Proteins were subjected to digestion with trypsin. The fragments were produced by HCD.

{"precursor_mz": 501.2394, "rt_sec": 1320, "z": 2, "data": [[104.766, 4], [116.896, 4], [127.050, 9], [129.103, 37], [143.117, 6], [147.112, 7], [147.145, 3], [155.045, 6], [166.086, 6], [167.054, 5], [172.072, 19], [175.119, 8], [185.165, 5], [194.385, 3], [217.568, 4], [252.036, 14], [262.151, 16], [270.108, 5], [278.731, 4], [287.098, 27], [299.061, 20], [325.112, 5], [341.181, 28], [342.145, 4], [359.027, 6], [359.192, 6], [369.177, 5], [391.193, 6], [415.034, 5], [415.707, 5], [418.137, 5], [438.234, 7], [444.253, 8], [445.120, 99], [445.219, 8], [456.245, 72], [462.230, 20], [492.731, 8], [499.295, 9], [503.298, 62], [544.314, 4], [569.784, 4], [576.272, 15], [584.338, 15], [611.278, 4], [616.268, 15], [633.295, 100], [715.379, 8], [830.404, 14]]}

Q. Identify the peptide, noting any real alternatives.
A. GNDMKPPDK
Confidence in the match: 99%
Other candidates: none

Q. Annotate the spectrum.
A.
* 129.103 = y1-H2O
* 147.112 = y1
* 155.045 = b2-NH3
* 172.072 = b2
* 287.098 = b3
* 341.181 = y3-H2O
* 359.192 = y3
* 415.707 = y7^2
* 418.137 = b4
* 438.234 = y4-H2O
* 456.245 = y4
* 492.731 = p-NH3^2
* 584.338 = y5
* 715.379 = y6
* 830.404 = y7

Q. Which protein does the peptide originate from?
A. G protein-regulated inducer of neurite outgrowth 1 (Gprin1, A0A8I6AJM0), residues 224 to 232.

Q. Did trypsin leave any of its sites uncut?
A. No.

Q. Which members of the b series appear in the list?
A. b2, b3 and b4.

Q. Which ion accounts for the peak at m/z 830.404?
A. The m/z 830.404 peak is y7, meaning the last 7 residues (DMKPPDK), charge 1+.